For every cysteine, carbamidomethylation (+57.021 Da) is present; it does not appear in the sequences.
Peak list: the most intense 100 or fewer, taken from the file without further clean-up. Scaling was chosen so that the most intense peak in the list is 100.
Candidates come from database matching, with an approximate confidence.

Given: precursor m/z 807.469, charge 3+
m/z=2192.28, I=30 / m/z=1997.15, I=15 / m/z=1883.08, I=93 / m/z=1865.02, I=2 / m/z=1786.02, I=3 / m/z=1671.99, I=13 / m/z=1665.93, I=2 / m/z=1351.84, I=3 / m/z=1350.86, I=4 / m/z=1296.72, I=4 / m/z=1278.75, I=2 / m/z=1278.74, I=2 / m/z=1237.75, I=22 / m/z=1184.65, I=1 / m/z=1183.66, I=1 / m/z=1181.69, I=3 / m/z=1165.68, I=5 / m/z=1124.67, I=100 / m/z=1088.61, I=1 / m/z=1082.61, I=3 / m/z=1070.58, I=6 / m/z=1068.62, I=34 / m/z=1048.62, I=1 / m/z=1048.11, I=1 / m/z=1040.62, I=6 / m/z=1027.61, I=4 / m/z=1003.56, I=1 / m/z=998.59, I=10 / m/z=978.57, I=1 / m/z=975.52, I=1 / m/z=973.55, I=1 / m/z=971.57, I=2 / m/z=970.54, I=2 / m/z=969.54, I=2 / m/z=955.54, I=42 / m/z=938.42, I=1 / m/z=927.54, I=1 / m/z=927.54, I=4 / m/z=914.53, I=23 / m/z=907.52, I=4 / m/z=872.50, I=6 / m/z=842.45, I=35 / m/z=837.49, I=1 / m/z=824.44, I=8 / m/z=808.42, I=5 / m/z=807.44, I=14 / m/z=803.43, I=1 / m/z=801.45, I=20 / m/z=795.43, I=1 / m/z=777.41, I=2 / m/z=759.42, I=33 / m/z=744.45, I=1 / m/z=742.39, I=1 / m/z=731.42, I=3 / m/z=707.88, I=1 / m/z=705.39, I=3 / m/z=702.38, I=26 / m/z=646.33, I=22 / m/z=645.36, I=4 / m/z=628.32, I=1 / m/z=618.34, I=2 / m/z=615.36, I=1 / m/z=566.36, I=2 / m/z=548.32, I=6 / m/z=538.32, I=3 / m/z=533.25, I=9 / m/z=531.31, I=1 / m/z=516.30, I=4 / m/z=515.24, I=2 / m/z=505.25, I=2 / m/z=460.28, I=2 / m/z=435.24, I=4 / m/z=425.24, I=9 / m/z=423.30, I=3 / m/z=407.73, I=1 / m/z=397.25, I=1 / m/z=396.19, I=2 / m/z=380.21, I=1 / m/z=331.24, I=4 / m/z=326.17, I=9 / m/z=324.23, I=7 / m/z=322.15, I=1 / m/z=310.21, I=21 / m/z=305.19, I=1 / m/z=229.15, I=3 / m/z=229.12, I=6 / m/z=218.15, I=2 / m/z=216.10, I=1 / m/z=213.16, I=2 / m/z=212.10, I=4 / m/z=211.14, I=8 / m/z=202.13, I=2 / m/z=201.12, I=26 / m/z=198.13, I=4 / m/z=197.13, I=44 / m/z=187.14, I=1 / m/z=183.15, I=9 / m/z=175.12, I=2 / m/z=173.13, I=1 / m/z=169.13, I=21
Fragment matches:
internal PV-CO: 169.13
internal IP-CO: 183.15
internal PV: 197.13
internal PV M+1: 198.13
a2: 201.12
a2 M+1: 202.13
internal IP: 211.14
internal PN: 212.10
internal VI: 213.16
y2: 218.15
b2: 229.12
internal IPV: 310.21
internal PSH: 322.15
internal IIP: 324.23
b3: 326.17
y3: 331.24
internal PNPS: 396.19
a4: 397.25
internal IPVI: 423.30
b4: 425.24
internal PSHI: 435.24
y4: 460.28
y5: 531.31
internal PNPSH: 533.25
b5: 538.32
internal PSHII: 548.32
y6: 645.36
internal PNPSHI: 646.33
y7: 702.38
b7-H2O: 731.42
y14(2+): 744.45
y8: 801.45
y9: 914.53
y19(2+): 998.59
y10: 1027.61
y20(2+): 1048.11
y20(2+) M+1: 1048.62
y11: 1124.67
b11: 1183.66
y12: 1237.75
y16: 1671.99
y17: 1786.02
y18: 1883.08
y21: 2192.28
Best candidate: DIPVIPNPSHIIPILVGNAELAK, probability 99%
Calculated mass: 2419.3839 Da | Organism: Sordaria macrospora | Neutral mass: 2419.385 Da | Residues the ladder does not order: D1-I2, P8-S9, H10-I11, A22-K23

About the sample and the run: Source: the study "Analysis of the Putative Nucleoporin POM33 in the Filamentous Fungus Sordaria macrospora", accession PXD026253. The sample was taken from Sordaria macrospora. Sample conditions: material: mycelium; medium: biomalt maize medium (BMM), liquid; time: 3 days growth; extract: anti-TagRFP-T pulldown, in-gel tryptic digest. The enzyme used for digestion was trypsin. Source instrument: Q Exactive HF. Processing: isotope clusters collapsed and converted to charge 1; other peaks left as measured.